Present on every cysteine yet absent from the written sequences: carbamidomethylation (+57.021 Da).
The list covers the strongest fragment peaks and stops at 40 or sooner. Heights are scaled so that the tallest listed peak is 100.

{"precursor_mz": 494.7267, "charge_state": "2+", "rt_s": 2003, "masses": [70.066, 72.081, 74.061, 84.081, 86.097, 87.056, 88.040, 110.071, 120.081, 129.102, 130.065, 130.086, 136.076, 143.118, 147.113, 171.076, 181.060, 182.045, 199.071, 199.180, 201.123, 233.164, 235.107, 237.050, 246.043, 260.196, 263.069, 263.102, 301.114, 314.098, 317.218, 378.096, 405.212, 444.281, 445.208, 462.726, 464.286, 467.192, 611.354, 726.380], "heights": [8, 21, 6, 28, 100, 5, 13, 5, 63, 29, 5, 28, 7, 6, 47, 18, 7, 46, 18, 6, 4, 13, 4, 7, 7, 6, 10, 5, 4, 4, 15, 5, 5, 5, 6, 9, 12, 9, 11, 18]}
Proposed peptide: DM[Oxidation]DFFGIK (secure, 99%)
Mods: oxidation on M2 | Formula: C45H65N9O14S | Calculated mass: 987.4372 Da | Precursor error: +1.7 ppm | Explained intensity: 70% | Species: Acetivibrio thermocellus | Measured neutral mass: 987.439 Da | Residues whose order the peaks leave open: D1-M2
Identified fragments: 84.081 (imm. K-17) | 86.097 (imm. L/I) | 88.040 (a1) | 120.081 (imm. F) | 129.102 (y1-18) | 130.086 (y1-17) | 147.113 (y1) | 199.071 (b2-64) | 235.107 (int. DF-28) | 260.196 (y2) | 263.069 (b2) | 263.102 (int. DF) | 314.098 (b3-64) | 317.218 (y3) | 378.096 (b3) | 462.726 (p-64^2+) | 464.286 (y4) | 467.192 (int. DFFG) | 611.354 (y5) | 726.380 (y6)

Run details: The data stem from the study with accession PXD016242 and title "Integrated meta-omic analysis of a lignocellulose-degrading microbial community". Recorded for this sample: organism: SEM1b microbial consortium (Ruminiclostridium thermocellum, Coprothermobacter proteolyticus, Methanothermobacter thermautotrophicus and others); material: cells from culture; medium: spruce cellulose medium; time: 13 h. Protease: trypsin. Setup: Q Exactive, HCD.